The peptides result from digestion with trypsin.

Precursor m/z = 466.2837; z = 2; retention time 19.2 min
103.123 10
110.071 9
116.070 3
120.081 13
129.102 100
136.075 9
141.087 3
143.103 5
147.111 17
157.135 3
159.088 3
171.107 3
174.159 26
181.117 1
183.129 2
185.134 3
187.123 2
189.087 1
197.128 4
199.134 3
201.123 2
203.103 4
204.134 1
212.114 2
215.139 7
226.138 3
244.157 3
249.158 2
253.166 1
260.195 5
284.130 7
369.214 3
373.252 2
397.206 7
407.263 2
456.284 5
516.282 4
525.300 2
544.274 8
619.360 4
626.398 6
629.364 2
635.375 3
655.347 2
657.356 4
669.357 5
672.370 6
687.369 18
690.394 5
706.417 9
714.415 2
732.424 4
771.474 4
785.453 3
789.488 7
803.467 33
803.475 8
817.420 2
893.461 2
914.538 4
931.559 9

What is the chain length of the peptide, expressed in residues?
Its length is 8 residues.

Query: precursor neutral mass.
The calculation (m/z − 1.00728) × 2 returns 930.553 Da.

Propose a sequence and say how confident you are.
KPADLFLK
Estimated confidence: 99%

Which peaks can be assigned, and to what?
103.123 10 ?
110.071 9 ?
116.070 3 ?
120.081 13 imm(F)
129.102 100 y1-H2O
136.075 9 ?
141.087 3 ?
143.103 5 ?
147.111 17 y1
157.135 3 ?
159.088 3 ?
171.107 3 ?
174.159 26 ?
181.117 1 ?
183.129 2 ?
185.134 3 ?
187.123 2 ?
189.087 1 ?
197.128 4 ?
199.134 3 ?
201.123 2 ?
203.103 4 ?
204.134 1 ?
212.114 2 ?
215.139 7 ?
226.138 3 ?
244.157 3 ?
249.158 2 ?
253.166 1 ?
260.195 5 y2
284.130 7 ?
369.214 3 ?
373.252 2 ?
397.206 7 internal PADL
407.263 2 y3
456.284 5 ?
516.282 4 ?
525.300 2 b5
544.274 8 internal PADLF
619.360 4 ?
626.398 6 ?
629.364 2 ?
635.375 3 y5
655.347 2 b6-NH3
657.356 4 internal PADLFL
669.357 5 ?
672.370 6 b6
687.369 18 ?
690.394 5 ?
706.417 9 y6
714.415 2 ?
732.424 4 ?
771.474 4 ?
785.453 3 b7
789.488 7 ?
803.467 33 y7
803.475 8 ?
817.420 2 ?
893.461 2 ?
914.538 4 ?
931.559 9 prec

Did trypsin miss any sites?
It has none.

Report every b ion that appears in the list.
b5, b6 and b7.